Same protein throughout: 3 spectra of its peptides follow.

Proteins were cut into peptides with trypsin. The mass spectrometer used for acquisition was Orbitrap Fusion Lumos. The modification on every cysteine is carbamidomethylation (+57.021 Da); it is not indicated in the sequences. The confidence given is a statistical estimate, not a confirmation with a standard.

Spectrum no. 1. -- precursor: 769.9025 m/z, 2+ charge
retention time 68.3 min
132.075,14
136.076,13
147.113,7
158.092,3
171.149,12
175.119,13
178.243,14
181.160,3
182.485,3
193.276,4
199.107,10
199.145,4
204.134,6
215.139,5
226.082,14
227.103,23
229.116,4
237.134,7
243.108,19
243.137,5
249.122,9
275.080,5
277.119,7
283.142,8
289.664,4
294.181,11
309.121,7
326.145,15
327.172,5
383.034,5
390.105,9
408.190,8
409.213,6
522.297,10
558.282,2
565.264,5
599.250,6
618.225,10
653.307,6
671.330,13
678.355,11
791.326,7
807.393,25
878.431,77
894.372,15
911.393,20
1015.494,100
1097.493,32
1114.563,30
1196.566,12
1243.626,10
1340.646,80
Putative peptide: VVPEVHAELNFER
Confidence: 99%
Peak annotations: 1015.494 y8, 1340.646 y11, 878.431 y7, 1114.563 y9, 807.393 y6, 227.103 int(PE), 175.119 y1, 171.149 a2, 678.355 y5, 199.107 int(PE-CO), 1243.626 y10, 249.122 int(FE-CO), 237.134 int(VH), 277.119 int(FE), 565.264 y4, 199.145 b2, 229.116 int(EV), 158.092 y1-NH3

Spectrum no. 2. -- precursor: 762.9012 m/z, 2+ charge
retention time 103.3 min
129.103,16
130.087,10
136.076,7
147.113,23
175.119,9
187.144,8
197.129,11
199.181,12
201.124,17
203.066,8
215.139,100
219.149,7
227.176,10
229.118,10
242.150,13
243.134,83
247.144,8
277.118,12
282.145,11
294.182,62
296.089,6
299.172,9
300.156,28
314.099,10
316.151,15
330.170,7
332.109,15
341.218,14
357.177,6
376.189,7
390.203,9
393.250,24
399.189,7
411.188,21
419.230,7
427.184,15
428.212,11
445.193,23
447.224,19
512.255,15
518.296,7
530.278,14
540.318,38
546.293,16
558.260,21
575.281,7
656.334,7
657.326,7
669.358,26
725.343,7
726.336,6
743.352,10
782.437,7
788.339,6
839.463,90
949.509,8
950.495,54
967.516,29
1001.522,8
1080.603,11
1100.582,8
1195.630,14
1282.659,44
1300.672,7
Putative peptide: LESDLQGLEFVFK
Confidence: 99%
Peak annotations: 215.139 a2, 839.463 y7, 243.134 b2, 294.182 y2, 950.495 y8-NH3, 1282.659 y11, 540.318 y4, 967.516 y8, 300.156 int(GLE), 669.358 y5, 393.250 y3, 445.193 b4, 147.113 y1, 447.224 int(GLEF), 201.124 int(DL-CO), 129.103 y1-H2O, 332.109 int(ESD), 427.184 b4-H2O, 316.151 int(SDL), 1195.630 y10, 242.150 int(LQ), 277.118 int(EF), 1080.603 y9, 428.212 int(QGLE), 282.145 int(GLE-H2O), 743.352 b7, 130.087 y1-NH3, 314.099 int(ESD-H2O), 229.118 int(DL), 299.172 int(LQG), 390.203 int(LEF), 203.066 int(SD), 247.144 int(FV), 949.509 y8-H2O, 330.170 b3, 219.149 int(FV-CO), 782.437 y6, 725.343 b7-H2O, 726.336 b7-NH3, 357.177 int(DLQ)

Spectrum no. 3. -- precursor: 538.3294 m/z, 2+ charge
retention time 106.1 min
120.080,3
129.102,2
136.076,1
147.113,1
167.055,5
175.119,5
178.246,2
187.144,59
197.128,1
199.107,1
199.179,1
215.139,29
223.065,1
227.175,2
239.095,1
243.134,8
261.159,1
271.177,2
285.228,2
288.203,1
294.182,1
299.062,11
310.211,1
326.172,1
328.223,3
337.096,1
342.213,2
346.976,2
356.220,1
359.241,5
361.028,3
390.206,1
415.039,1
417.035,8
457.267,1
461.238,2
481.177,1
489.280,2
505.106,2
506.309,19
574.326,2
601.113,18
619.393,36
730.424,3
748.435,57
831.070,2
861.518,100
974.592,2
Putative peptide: TLLEIFALR
Confidence: 99%
Peak annotations: 861.518 y7, 187.144 a2, 748.435 y6, 619.393 y5, 215.139 b2, 506.309 y4, 243.134 int(LE), 175.119 y1, 359.241 y3, 120.080 imm(F), 328.223 b3, 730.424 y6-H2O, 271.177 y2-NH3, 342.213 y3-NH3, 489.280 y4-NH3, 227.175 int(LL), 461.238 int(EIFA), 199.179 int(LL-CO), 288.203 y2, 356.220 int(LLE), 457.267 b4, 310.211 b3-H2O, 197.128 b2-H2O, 261.159 int(IF)

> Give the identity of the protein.
Kinesin motor domain-containing protein (g.34699, A0A1B6G7M4, Cuerna arida).

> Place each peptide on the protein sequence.
LESDLQGLEFVFK (176-188), TLLEIFALR (263-271), VVPEVHAELNFER (338-350).

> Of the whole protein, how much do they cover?
Out of 427 residues, 35; that is 8%.